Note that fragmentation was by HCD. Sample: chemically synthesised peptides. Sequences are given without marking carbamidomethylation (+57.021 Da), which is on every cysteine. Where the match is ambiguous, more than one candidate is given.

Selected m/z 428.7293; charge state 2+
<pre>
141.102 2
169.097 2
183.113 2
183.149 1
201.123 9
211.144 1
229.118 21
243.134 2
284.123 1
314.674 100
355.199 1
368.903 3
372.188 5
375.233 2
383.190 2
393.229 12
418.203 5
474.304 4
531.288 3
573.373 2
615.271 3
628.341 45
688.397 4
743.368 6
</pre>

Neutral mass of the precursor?
Subtract 1.00728 from the m/z and multiply the result by 2: 855.444 Da.

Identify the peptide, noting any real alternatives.
IDPINER, confident

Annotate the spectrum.
y3 418.203, y4 531.288, y5 628.341, y5^2 314.674, y6 743.368, y6^2 372.188, b2 229.118, a2 201.123, int. PI-CO 183.149, int. PI 211.144

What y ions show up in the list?
y3, y4, y5 and y6.